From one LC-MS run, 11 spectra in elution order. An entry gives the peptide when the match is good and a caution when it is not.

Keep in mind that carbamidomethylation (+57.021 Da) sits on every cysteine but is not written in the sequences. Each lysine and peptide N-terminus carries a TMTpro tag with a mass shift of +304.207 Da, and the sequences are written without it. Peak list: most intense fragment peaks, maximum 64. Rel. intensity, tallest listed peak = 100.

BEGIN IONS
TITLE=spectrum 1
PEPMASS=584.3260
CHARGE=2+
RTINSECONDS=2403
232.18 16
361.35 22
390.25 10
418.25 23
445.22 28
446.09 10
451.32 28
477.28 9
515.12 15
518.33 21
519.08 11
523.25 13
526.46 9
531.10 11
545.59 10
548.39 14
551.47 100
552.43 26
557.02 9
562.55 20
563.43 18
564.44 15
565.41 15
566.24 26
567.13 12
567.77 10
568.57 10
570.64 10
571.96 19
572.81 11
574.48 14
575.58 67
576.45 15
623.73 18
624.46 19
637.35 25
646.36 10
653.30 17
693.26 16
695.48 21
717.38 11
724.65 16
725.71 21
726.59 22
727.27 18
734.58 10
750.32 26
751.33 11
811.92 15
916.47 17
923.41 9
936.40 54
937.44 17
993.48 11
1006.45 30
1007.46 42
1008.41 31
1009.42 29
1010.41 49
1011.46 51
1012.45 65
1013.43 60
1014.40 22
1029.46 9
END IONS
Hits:
1. IFQNEGR, probability 90%
Chemical formula: C45[13C]7H83N13[15N]2O15
Precursor mass error: +0.5 ppm
Bonds covered: 5 of 6
Source protein: Peroxisomal carnitine O-octanoyltransferase (CROT, Q9UKG9)
Position in protein: 346-352
Fragment matches:
mz,ion
232.18,y2
750.32,y6
418.25,b1
565.41,b2
693.26,b3
936.40,b5
993.48,b6
390.25,a1
575.58,precursor-H2O(2+)
751.33,y6 iso1
937.44,b5 iso1

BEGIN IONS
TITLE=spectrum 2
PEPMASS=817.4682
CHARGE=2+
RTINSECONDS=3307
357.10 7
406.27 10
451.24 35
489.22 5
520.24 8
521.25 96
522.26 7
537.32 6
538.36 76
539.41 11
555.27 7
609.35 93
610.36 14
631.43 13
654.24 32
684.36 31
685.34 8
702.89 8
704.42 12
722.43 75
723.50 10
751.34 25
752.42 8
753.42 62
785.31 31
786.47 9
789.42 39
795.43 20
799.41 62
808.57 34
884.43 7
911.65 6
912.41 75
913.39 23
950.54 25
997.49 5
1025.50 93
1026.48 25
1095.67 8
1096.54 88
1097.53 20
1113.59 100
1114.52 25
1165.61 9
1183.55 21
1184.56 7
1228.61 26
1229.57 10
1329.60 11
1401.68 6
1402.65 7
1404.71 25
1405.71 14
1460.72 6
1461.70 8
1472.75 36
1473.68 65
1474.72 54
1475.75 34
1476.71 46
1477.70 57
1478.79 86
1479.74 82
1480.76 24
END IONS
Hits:
1. TDYEVLASK, probability 99%
Chemical formula: C61[13C]14H122N12[15N]4O23
Precursor mass error: -0.1 ppm
Bonds covered: 7 of 8
Source protein: Diacylglycerol kinase epsilon (DGKE, P52429)
Position in protein: 204-212
Fragment matches:
mz,ion
451.24,y1
538.36,y2
609.35,y3
722.43,y4
950.54,y6
1113.59,y7
1228.61,y8
406.27,b1
521.25,b2
684.36,b3
912.41,b5
1025.50,b6
1096.54,b7
1183.55,b8
520.24,y2-H2O
704.42,y4-H2O
1095.67,y7-H2O
795.43,b4-H2O
1165.61,b8-H2O
884.43,a5
997.49,a6
808.57,precursor-H2O(2+)
522.26,b2 iso1
539.41,y2 iso1
610.36,y3 iso1
685.34,b3 iso1
723.50,y4 iso1
913.39,b5 iso1
1026.48,b6 iso1
1097.53,b7 iso1
1114.52,y7 iso1
1184.56,b8 iso1
1229.57,y8 iso1

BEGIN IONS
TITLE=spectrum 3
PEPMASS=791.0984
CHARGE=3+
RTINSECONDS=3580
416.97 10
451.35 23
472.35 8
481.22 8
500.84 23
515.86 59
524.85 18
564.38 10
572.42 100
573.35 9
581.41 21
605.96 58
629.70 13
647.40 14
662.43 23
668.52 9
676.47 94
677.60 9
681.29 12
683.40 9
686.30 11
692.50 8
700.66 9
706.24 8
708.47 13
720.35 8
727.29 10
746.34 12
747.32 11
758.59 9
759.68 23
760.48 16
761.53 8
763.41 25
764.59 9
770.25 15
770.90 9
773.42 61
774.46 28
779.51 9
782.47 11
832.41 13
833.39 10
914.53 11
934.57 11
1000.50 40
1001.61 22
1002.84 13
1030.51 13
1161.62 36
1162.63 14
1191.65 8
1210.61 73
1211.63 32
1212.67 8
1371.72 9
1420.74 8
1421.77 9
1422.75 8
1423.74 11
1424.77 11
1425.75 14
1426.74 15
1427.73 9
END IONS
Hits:
1. ALEQSQSLPLPAPTSTSPSR, probability 90%
Chemical formula: C96[13C]7H172N26[15N]2O35
Precursor mass error: +0.8 ppm
Bonds covered: 6 of 19
Source protein: Guanine nucleotide exchange factor DBS (MCF2L, O15068)
Position in protein: 959-978
Fragment matches:
mz,ion
832.41,y8
1000.50,y10
500.84,y10(2+)
1210.61,y12
605.96,y12(2+)
662.43,y13(2+)
706.24,y14(2+)
746.34,b4
481.22,b6(2+)
1161.62,b8
1371.72,b10
686.30,b10(2+)
770.90,b12(2+)
1030.51,b7-H2O
1001.61,y10 iso1
1162.63,b8 iso1
1211.63,y12 iso1

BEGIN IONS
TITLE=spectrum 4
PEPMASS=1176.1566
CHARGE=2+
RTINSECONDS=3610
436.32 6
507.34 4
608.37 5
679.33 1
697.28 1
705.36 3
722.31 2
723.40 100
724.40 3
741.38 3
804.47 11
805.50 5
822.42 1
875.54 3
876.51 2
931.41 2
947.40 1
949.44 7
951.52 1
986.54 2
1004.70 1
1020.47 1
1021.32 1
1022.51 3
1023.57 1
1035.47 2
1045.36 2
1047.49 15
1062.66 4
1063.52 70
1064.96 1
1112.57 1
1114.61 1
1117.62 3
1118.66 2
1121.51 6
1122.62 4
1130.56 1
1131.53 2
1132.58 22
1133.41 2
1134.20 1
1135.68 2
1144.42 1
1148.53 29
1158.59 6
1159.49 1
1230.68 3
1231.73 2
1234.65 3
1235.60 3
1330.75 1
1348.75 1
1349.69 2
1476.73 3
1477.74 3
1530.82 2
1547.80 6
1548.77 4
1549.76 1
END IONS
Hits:
1. LSSTEEAVLNQAPQQK, probability 90%
Chemical formula: C89[13C]14H173N23[15N]4O34
Precursor mass error: -0.1 ppm
Bonds covered: 6 of 15
Source protein: Isoform 3 of Microtubule-associated protein 4 (MAP4, P27816-3)
Position in protein: 279-294
Fragment matches:
mz,ion
875.54,y5
1117.62,y7
1230.68,y8
1022.51,b7
1121.51,b8
1234.65,b9
1348.75,b10
1476.73,b11
1547.80,b12
804.47,y4 or b5-H2O
876.51,y5 iso1
1023.57,b7 iso1
1118.66,y7 iso1
1122.62,b8 iso1
1231.73,y8 iso1
1548.77,b12 iso1

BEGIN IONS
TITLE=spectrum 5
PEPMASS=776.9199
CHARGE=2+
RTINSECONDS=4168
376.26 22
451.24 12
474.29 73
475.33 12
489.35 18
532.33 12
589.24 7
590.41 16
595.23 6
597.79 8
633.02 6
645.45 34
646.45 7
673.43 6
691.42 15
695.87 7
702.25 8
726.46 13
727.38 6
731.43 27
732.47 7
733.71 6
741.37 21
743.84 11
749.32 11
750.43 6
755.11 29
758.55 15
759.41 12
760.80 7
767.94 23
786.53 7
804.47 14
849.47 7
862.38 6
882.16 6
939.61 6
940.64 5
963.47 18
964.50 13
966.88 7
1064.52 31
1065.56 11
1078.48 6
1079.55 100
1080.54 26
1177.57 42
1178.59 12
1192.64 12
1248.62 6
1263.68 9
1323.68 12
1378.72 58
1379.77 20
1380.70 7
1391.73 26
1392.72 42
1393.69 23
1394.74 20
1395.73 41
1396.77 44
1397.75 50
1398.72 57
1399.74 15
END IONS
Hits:
1. ALTTLCDLADR, probability 99%
Chemical formula: C59[13C]7H114N16[15N]2O22S
Precursor mass error: +0.1 ppm
Bonds covered: 9 of 10
Fragment matches:
mz,ion
474.29,y4
749.32,y6
862.38,y7
963.47,y8
1064.52,y9
1177.57,y10
376.26,b1
489.35,b2
590.41,b3
691.42,b4
804.47,b5
1079.55,b7
1192.64,b8
1263.68,b9
1378.72,b10
673.43,b4-H2O
786.53,b5-H2O
767.94,precursor-H2O(2+)
475.33,y4 iso1
750.43,y6 iso1
1065.56,y9 iso1
1080.54,b7 iso1
1178.59,y10 iso1
1379.77,b10 iso1

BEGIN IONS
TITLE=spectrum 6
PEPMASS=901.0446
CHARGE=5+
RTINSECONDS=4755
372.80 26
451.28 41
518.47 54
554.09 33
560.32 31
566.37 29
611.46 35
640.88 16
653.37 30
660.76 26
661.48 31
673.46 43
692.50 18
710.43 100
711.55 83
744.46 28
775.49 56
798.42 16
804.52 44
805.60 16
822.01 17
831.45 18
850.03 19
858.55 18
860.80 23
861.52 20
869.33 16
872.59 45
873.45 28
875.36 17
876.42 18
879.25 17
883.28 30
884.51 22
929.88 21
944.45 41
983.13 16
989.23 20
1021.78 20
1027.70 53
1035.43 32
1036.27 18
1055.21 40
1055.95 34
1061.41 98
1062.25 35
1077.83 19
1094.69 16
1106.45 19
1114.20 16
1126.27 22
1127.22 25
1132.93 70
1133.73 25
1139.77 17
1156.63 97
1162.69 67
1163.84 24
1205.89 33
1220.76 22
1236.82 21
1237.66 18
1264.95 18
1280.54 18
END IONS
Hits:
1. AALLAQYADVTDEEDEADEKDDSGATTMNIGSDK, probability 90%
Chemical formula: C170[13C]21H305N41[15N]6O74S
Precursor mass error: +1.6 ppm
Bonds covered: 14 of 33
Source protein: Coiled-coil domain-containing protein 43 (CCDC43, Q96MW1)
Position in protein: 129-162
Fragment matches:
mz,ion
451.28,y1
566.37,y2
653.37,y3
710.43,y4
858.55,y14(2+)
822.01,y18(3+)
989.23,y22(3+)
1027.70,y23(3+)
1061.41,y24(3+)
560.32,b3
673.46,b4
744.46,b5
872.59,b6
1055.95,b17(2+)
873.45,b6 iso1

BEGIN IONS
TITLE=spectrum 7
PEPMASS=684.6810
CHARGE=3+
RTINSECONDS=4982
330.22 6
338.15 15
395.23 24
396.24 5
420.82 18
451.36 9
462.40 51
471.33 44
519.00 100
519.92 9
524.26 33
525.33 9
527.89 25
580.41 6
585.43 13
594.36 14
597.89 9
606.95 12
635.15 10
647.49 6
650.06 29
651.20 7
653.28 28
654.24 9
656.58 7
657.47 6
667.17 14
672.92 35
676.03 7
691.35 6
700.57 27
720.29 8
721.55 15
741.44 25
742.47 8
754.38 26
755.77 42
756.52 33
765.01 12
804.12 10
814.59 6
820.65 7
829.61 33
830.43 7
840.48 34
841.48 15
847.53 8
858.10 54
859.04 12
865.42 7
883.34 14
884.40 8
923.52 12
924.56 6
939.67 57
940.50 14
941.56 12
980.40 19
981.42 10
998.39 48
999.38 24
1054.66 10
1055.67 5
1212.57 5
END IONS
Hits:
1. AAFFVTLDETEEGYR, probability 99%
Chemical formula: C87[13C]7H139N19[15N]2O30
Precursor mass error: +1.9 ppm
Bonds covered: 12 of 14
Source protein: Carnitine O-palmitoyltransferase 1, liver isoform (CPT1A, P50416)
Position in protein: 414-428
Fragment matches:
mz,ion
338.15,y2
395.23,y3
524.26,y4
653.28,y5
754.38,y6
883.34,y7
998.39,y8
1212.57,y10
606.95,y10(2+)
656.58,y11(2+)
594.36,b3
741.44,b4
840.48,b5
471.33,b6(2+)
1054.66,b7
527.89,b7(2+)
585.43,b8(2+)
650.06,b9(2+)
700.57,b10(2+)
765.01,b11(2+)
829.61,b12(2+)
858.10,b13(2+)
939.67,b14(2+)
865.42,y7-H2O
980.40,y8-H2O
597.89,y10-H2O(2+)
647.49,y11-H2O(2+)
923.52,b6-H2O
519.00,b7-H2O(2+)
691.35,b10-H2O(2+)
820.65,b12-H2O(2+)
396.24,y3 iso1
525.33,y4 iso1
654.24,y5 iso1
742.47,b4 iso1
841.48,b5 iso1
884.40,y7 iso1
924.56,b6-H2O iso1
981.42,y8-H2O iso1
999.38,y8 iso1
1055.67,b7 iso1

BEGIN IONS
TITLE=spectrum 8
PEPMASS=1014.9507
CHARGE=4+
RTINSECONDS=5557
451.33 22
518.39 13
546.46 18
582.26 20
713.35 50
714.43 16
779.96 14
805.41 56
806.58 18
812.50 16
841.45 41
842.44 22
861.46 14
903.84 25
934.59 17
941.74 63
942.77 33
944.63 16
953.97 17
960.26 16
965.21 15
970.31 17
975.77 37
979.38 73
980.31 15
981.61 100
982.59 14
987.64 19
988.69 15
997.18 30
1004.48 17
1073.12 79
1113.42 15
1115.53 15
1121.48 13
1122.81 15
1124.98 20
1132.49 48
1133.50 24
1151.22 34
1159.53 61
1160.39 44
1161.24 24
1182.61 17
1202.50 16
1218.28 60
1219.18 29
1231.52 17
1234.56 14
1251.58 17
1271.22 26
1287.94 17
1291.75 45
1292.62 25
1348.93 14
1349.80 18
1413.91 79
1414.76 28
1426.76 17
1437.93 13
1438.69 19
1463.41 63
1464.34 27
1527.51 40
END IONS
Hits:
1. LEITNCFPFPQHTEDDADFDEVQYQMEMM[Oxidation]R, probability 40%
2. LEITNCFPFPQHTEDDADFDEVQYQMEM[Oxidation]MR, probability 40%
3. LEITNCFPFPQHTEDDADFDEVQYQM[Oxidation]EMMR, probability 5%
Source protein: Eukaryotic translation initiation factor 3 subunit H (EIF3H, O15372)
Position in protein: 76-105
Fragment matches (top candidate):
mz,ion
582.26,y4
713.35,y5
841.45,y6
1004.48,y7
1132.49,y8
1231.52,y9
1182.61,b7
1426.76,b9
1124.98,b16(2+)
1218.28,b18(2+)
1291.75,b19(2+)
1413.91,b21(2+)
1463.41,b22(2+)
1527.51,b23(2+)
1115.53,y8-NH3
714.43,y5 iso1
842.44,y6 iso1
1133.50,y8 iso1

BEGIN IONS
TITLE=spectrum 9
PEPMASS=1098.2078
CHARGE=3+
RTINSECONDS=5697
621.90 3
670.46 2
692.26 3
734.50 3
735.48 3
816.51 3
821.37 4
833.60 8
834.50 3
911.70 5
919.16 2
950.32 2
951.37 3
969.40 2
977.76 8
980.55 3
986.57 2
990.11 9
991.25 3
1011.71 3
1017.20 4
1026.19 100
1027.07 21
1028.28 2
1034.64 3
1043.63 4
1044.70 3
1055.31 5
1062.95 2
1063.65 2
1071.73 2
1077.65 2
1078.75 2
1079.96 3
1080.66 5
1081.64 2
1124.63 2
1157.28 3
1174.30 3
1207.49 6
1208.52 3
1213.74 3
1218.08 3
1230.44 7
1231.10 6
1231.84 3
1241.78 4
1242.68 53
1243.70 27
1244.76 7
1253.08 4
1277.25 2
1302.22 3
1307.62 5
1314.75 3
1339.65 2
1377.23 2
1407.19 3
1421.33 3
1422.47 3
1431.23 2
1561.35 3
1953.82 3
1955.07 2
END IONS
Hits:
1. TLNTVFDFPPPPLDQVQEEECEVER, probability 90%
Chemical formula: C139[13C]7H223N33[15N]2O49S
Precursor mass error: +2.6 ppm
Bonds covered: 9 of 24
Source protein: Rho guanine nucleotide exchange factor 12 (ARHGEF12, Q9NZN5)
Position in protein: 706-730
Fragment matches:
mz,ion
692.26,y5
821.37,y6
950.32,y7
1207.49,y9
1953.82,y16
977.76,y16(2+)
1026.19,y17(2+)
1157.28,y19(2+)
734.50,b4
833.60,b5
980.55,b6
1242.68,b8
1339.65,b9
1043.63,b16(2+)
1077.65,b7-H2O
834.50,b5 iso1
1208.52,y9 iso1
1243.70,b8 iso1

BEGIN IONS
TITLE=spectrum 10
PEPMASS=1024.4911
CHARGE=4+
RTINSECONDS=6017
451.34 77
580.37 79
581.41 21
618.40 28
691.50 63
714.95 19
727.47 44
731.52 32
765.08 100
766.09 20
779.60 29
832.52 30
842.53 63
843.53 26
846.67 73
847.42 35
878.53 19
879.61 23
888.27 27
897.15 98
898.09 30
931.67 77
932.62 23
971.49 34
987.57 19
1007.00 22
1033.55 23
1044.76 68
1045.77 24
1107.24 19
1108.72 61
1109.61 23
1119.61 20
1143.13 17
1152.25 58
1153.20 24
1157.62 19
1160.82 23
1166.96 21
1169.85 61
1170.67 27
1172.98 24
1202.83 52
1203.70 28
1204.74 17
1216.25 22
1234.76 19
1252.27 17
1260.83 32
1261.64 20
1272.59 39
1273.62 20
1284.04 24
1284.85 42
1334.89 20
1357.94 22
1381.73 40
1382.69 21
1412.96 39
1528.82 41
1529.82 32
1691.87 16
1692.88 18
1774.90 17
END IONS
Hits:
1. ELALTSAEDFFYTSQGGDTSIEGVDDAEDFEK, probability 99%
Chemical formula: C167[13C]14H270N36[15N]4O67
Precursor mass error: +1.3 ppm
Bonds covered: 22 of 31
Source protein: Unconventional myosin-Vb (MYO5B, Q9ULV0)
Position in protein: 276-307
Fragment matches:
mz,ion
451.34,y1
580.37,y2
727.47,y3
842.53,y4
971.49,y5
1157.62,y7
1272.59,y8
714.95,y10(2+)
779.60,y11(2+)
879.61,y13(2+)
987.57,y15(2+)
1044.76,y17(2+)
1108.72,y18(2+)
1152.25,y19(2+)
1202.83,y20(2+)
1284.04,y21(2+)
1357.94,y22(2+)
618.40,b3
731.52,b4
832.52,b5
1119.61,b8
1234.76,b9
1381.73,b10
691.50,b10(2+)
1528.82,b11
765.08,b11(2+)
1691.87,b12
897.15,b13(2+)
1169.85,b19(2+)
1007.00,y16-H2O(2+)
1143.13,y19-H2O(2+)
1160.82,b19-H2O(2+)
1260.83,b21-H2O(2+)
1774.90,b13-H2O or y30(2+)
581.41,y2 iso1
843.53,y4 iso1
1273.62,y8 iso1
1382.69,b10 iso1
1529.82,b11 iso1
1692.88,b12 iso1

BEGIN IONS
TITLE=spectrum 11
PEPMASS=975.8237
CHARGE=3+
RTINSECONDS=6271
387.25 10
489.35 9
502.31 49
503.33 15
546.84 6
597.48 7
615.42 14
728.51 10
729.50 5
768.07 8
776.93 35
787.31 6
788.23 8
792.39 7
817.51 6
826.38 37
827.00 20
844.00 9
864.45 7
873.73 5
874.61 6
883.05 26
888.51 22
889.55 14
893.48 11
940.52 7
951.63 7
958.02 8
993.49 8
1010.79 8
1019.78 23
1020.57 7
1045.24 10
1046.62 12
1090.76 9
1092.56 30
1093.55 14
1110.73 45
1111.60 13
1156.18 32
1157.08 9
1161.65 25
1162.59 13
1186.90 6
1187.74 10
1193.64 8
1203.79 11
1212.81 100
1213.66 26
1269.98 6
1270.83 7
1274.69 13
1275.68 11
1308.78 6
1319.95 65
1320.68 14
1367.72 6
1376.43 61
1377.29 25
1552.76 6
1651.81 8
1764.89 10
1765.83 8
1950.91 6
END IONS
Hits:
1. ALSCQEVTDDEVLDASCLLDVLR, probability 99%
Chemical formula: C116[13C]7H206N30[15N]2O45S2
Precursor mass error: +2.1 ppm
Bonds covered: 18 of 22
Source protein: Ubiquitin carboxyl-terminal hydrolase 30 (USP30, Q70CQ3)
Position in protein: 126-148
Fragment matches:
mz,ion
387.25,y3
502.31,y4
615.42,y5
728.51,y6
888.51,y7
1046.62,y9
1161.65,y10
1274.69,y11
489.35,b2
864.45,b5
993.49,b6
1092.56,b7
546.84,b7(2+)
1193.64,b8
1308.78,b9
1552.76,b11
776.93,b11(2+)
1651.81,b12
826.38,b12(2+)
1764.89,b13
883.05,b13(2+)
940.52,b14(2+)
1950.91,b15
1019.78,b16(2+)
1156.18,b18(2+)
1212.81,b19(2+)
1269.98,b20(2+)
1319.95,b21(2+)
1376.43,b22(2+)
958.02,y17-H2O(2+)
768.07,b11-H2O(2+)
817.51,b12-H2O(2+)
1010.79,b16-H2O(2+)
1090.76,b17-H2O(2+)
1203.79,b19-H2O(2+)
503.33,y4 iso1
729.50,y6 iso1
889.55,y7 iso1
1093.55,b7 iso1
1162.59,y10 iso1
1765.83,b13 iso1

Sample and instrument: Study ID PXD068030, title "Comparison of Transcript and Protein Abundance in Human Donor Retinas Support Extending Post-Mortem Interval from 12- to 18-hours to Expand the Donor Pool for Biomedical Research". The biological material was derived from Homo sapiens. Conditions of this sample: material: retina (macular punch inferior to fovea); mixed in multiplex: post-mortem interval 12 h and 18 h, 7 donors; fraction: high pH fraction 23% acetonitrile. Enzyme used for proteolysis: trypsin. Fragment spectra were generated by CID and measured on Orbitrap Eclipse. Expect fragment mass errors of up to 0.5 m/z.